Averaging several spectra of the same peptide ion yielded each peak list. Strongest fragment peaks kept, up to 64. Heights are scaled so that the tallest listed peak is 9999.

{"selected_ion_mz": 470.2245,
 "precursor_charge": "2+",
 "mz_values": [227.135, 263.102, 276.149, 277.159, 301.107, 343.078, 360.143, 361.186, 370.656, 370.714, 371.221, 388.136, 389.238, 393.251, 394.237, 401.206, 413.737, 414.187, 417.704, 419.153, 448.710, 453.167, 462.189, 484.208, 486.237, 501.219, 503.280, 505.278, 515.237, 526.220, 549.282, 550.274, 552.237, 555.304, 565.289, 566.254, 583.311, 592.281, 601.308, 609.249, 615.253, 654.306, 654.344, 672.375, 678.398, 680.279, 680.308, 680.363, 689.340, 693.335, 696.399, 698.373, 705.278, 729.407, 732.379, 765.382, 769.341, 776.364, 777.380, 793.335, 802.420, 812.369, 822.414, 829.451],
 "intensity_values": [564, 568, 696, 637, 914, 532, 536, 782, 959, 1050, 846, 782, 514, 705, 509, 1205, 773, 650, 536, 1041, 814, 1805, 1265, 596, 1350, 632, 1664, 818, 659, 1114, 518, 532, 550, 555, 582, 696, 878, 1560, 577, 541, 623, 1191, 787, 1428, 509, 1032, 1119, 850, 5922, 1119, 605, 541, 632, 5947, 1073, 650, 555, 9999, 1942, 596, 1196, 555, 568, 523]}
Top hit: YSGENLEK
Est. probability: 99%
Formula: C40H62N10O16 | Theoretical neutral mass: 938.4345 Da | Share of listed intensity explained: 33% | Cleavages seen: 6 of 7
Labelled peaks:
- y(2), 276.149
- int. GEN, 301.107
- y(3)-H2O, 371.221
- y(3), 389.238
- b(4)-H2O, 419.153
- y(4), 503.280
- y(6), 689.340
- y(7), 776.364
- y(7) iso1, 777.380
- b(7), 793.335

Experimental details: Taxon: Zea mays. Fragmentation method: CID.